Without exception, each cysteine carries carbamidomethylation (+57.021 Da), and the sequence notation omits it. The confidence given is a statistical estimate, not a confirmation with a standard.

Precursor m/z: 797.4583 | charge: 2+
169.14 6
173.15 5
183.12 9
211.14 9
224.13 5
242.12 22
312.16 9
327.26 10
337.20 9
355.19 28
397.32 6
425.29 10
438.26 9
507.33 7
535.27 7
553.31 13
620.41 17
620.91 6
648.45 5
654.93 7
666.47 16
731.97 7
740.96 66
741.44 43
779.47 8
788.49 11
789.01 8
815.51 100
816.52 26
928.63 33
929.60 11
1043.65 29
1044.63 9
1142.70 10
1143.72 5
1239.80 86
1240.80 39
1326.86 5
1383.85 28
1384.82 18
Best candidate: IPGSPVDIPVVTLMR
Match confidence: 99%
Mods: none | Elemental formula: C72H124N18O20S | Theoretical neutral mass: 1592.8960 Da | Precursor mass error: +3.8 ppm | Cleavages seen: 8 of 14 | Protein match: DNA-directed RNA polymerase subunit beta (Nmar_0347, A9A459) | Taxon: Nitrosopumilus maritimus | Measured neutral mass: 1592.902 Da
Ion assignments:
  183.12 a(2)
  211.14 b(2)
  327.26 a(4)
  337.20 b(4)-H2O
  355.19 b(4)
  620.41 y(11)++
  648.45 b(7)-H2O
  654.93 y(12)-H2O++
  666.47 b(7)
  731.97 y(14)-H2O++
  740.96 y(14)++
  779.47 b(8)
  788.49 precursor-H2O++
  815.51 y(7)
  816.52 y(7) 13C
  928.63 y(8)
  929.60 y(8) 13C
  1043.65 y(9)
  1044.63 y(9) 13C
  1142.70 y(10)
  1143.72 y(10) 13C
  1239.80 y(11)
  1240.80 y(11) 13C
  1326.86 y(12)
  1383.85 y(13)
  1384.82 y(13) 13C

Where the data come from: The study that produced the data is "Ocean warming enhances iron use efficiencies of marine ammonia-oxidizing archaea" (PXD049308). Biological source: Nitrosopumilus maritimus SCM1. Sample details: strain: SCM1; material: whole cells; medium: trace metal clean medium with 1 mM ammonia. The protease here was trypsin. Spectra were acquired on Orbitrap Fusion. Fragment tolerance: 0.5 m/z.